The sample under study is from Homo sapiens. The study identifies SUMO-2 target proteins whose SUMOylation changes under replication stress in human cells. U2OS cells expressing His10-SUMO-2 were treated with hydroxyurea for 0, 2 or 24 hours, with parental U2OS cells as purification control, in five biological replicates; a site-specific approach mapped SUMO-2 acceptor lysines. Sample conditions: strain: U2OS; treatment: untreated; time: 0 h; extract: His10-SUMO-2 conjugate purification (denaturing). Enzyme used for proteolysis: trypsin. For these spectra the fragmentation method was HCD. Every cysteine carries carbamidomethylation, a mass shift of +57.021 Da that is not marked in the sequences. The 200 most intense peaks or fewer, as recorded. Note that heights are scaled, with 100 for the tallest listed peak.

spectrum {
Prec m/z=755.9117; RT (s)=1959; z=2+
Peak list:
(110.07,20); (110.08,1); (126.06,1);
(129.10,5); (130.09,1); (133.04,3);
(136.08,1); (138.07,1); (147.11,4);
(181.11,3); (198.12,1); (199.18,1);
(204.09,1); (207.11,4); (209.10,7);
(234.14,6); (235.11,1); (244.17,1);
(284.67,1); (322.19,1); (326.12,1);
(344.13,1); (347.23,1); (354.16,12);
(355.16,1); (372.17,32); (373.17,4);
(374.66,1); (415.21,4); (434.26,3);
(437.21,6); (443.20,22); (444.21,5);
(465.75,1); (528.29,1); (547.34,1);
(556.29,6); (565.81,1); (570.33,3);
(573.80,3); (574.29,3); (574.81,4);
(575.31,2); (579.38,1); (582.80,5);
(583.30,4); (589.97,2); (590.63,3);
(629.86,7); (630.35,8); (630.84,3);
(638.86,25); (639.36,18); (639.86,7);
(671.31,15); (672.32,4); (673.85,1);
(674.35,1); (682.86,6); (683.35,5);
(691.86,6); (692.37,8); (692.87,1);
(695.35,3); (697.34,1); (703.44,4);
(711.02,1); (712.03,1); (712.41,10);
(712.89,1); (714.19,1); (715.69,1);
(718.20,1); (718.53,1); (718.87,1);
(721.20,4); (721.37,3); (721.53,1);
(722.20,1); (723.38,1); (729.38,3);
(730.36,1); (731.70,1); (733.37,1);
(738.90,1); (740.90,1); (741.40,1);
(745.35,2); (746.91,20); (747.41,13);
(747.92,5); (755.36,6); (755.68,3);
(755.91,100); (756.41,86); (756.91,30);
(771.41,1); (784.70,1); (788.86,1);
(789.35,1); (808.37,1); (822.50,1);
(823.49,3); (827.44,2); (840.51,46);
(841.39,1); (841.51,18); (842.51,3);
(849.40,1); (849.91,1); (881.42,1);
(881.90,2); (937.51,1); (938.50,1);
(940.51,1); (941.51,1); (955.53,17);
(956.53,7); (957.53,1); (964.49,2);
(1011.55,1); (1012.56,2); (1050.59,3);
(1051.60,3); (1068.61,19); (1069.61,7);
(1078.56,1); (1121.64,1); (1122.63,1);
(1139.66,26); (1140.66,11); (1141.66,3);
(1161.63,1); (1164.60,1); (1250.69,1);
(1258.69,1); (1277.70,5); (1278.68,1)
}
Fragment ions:
  110.07 H immonium
  129.10 y1-H2O+
  130.09 y1-NH3+
  147.11 y1+
  181.11 int HA-CO
  207.11 a2+
  209.10 int HA
  234.14 y2+
  235.11 b2+
  322.19 int HAI
  347.23 y3+
  354.16 b3-H2O+
  355.16 b3-H2O+ isotope
  372.17 b3+
  373.17 b3+ isotope
  434.26 y4+
  437.21 int HAID
  443.20 b4+
  444.21 b4+ isotope
  528.29 a5+
  547.34 y5+
  556.29 b5+
  570.33 y10++
  573.80 b10-H2O++
  574.29 b10-NH3++
  582.80 b10++
  583.30 b10++ isotope
  629.86 y11-H2O++
  638.86 y11++
  639.36 y11++ isotope
  639.86 y11++ 2nd isotope
  671.31 b6+
  672.32 b6+ isotope
  673.85 b12-H2O++
  674.35 b12-H2O++ isotope
  682.86 b12++
  703.44 y6+
  746.91 precursor-H2O++
  747.41 precursor-H2O++ isotope
  755.91 precursor++
  756.41 precursor++ isotope
  756.91 precursor++ 2nd isotope
  808.37 b7+
  822.50 y7-H2O+
  840.51 y7+
  841.51 y7+ isotope
  842.51 y7+ 2nd isotope
  937.51 y8-H2O+
  938.50 y8-NH3+
  955.53 y8+
  956.53 y8+ isotope
  957.53 y8+ 2nd isotope
  964.49 b8+
  1068.61 y9+
  1069.61 y9+ isotope
  1121.64 y10-H2O+
  1122.63 y10-NH3+
  1139.66 y10+
  1140.66 y10+ isotope
  1141.66 y10+ 2nd isotope
  1164.60 b10+
Leading candidate: SFHAIDHRLSISK, 99%
Elemental formula: C67H107N21O19; Calculated mass: 1509.8052 Da; Mass error: +2.4 ppm; Intensity explained: 81%; Bond coverage: 11 of 12; Protein: Zinc finger and BTB domain-containing protein 38 (ZBTB38, Q8NAP3); Position in protein: 537-549; Order not shown by the fragments: S1-F2